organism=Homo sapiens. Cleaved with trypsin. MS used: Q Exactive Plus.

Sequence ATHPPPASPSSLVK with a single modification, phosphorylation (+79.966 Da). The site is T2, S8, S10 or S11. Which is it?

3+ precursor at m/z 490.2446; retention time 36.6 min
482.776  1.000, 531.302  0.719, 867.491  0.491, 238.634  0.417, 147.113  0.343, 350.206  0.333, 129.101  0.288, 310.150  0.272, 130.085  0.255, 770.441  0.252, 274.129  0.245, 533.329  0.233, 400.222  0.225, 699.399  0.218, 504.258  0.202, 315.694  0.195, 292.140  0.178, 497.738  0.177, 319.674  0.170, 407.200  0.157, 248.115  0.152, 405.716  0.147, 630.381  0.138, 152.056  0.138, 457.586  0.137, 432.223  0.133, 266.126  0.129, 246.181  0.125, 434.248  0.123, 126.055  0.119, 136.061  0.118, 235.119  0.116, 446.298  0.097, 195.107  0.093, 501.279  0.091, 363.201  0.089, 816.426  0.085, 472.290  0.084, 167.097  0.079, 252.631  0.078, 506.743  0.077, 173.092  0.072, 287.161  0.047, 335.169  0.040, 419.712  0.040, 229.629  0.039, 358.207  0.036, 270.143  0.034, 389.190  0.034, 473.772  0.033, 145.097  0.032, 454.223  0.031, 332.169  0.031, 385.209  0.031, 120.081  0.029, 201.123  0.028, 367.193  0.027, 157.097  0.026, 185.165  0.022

Checked against y6++ at 315.694, y5 at 533.329 and y6 at 630.381: S8 fits, no fit for S10. On the basis of y6++ at 315.694, y5 at 533.329 and y6 at 630.381, the site that fits is S8, not S11. The fragment evidence, b3 at 310.150, b4 at 407.200 and b5 at 504.258, agrees with S8 but not with T2. The modified site is S8, giving ATHPPPAS[Phospho]PSSLVK.

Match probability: 0.99
Identified fragments:
m/z 147.113: y1
m/z 246.181: y2
m/z 446.298: y4
m/z 533.329: y5
m/z 630.381: y6
m/z 315.694: y6++
m/z 173.092: b2
m/z 310.150: b3
m/z 407.200: b4
m/z 504.258: b5
m/z 252.631: b5++
m/z 129.101: y1-H2O
m/z 130.085: y1-NH3
m/z 699.399: y7-H3PO4
m/z 350.206: y7-H3PO4++
m/z 770.441: y8-H3PO4
m/z 867.491: y9-H3PO4
m/z 434.248: y9-H3PO4++
m/z 482.776: y10-H3PO4++
m/z 531.302: y11-H3PO4++
m/z 292.140: b3-H2O
m/z 389.190: b4-H2O
m/z 419.712: b9-H3PO4++
m/z 506.743: b11-H3PO4++
m/z 145.097: a2
m/z 457.586: precursor-H3PO4+++
m/z 201.123: int. SL
m/z 235.119: int. HP
m/z 332.169: int. HPP
m/z 363.201: int. PPPA
m/z 385.209: int. PSSL